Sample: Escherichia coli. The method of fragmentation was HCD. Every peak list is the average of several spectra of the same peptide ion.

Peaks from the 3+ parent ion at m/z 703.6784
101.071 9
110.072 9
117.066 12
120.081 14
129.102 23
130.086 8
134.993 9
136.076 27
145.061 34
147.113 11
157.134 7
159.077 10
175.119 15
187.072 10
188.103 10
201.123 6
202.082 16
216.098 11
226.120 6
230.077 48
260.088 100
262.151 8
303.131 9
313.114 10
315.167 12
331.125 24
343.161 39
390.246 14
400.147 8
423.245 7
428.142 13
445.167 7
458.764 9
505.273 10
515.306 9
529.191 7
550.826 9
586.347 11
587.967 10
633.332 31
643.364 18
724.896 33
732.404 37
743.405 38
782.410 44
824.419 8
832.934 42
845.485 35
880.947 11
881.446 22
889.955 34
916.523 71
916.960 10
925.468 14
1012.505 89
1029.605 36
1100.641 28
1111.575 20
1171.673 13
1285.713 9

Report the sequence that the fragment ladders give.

The precursor sits at m/z 703.6784 with charge 3+, so the neutral mass is 2108.013 Da.

y series, read from the C-terminus, starting from water plus a proton (19.018):
y1 175.119: +156.101 = R
y2 262.151: +87.032 = S
y3 390.246: +128.095 = K
y4 505.273: +115.027 = D
y5 633.332: +128.059 = Q
y6 732.404: +99.072 = V
y7 845.485: +113.081 = L/I
y8 916.523: +71.038 = A
y9 1029.605: +113.082 = L/I
y10 1100.641: +71.036 = A
y11 1171.673: +71.032 = A
y12 1285.713: +114.040 = N
Delta (MH+ - last y): 823.31 = an unresolved gap

The b series is read from the N-terminus and starts from a proton (1.007):
b2 145.061: +144.054 = a gap consistent with G + S
b3 260.088: +115.027 = D
b4 331.125: +71.037 = A
b5 445.167: +114.042 = N

From b 445.167, y 1285.713 and the neutral mass: 379.15 = an unresolved gap

From these steps alone: (144.054 Da)DAN(379.15 Da)NAALALVQDKSR. Any L could be I.

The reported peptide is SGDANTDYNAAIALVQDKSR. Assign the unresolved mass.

SG accounts for the 144.054 gap (calc. 144.053).
TDY accounts for the 379.15 gap (calc. 379.138).
Whole peptide: calculated 2108.013 Da, measured 2108.013.

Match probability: 0.99
Ions assigned: 260.088 is b3, 916.523 is y8, 782.410 is y14^2, 832.934 is y15^2, 343.161 is internal-VQD, 732.404 is y6, 1029.605 is y9, 845.485 is y7, 889.955 is y16^2, 145.061 is b2, 724.896 is y13^2, 633.332 is y5, 1100.641 is y10, 136.076 is immonium Y, 331.125 is b4, 881.446 is y16-17^2, 643.364 is y12^2, 175.119 is y1, 390.246 is y3, 925.468 is y17^2, 1171.673 is y11, 428.142 is b5-17, 117.066 is a2, 216.098 is internal-NT, 586.347 is y11^2, 880.947 is y16-18^2, 159.077 is internal-DA-28, 505.273 is y4, 916.960 is y17-17^2, 187.072 is internal-DA, 188.103 is internal-NT-28, 313.114 is b4-18, 1285.713 is y12, 515.306 is y9^2, 101.071 is immonium Q, 550.826 is y10^2, 303.131 is a4, 458.764 is y8^2, 824.419 is y15-17^2, 262.151 is y2, 423.245 is y7^2, 529.191 is b6-17, 445.167 is b5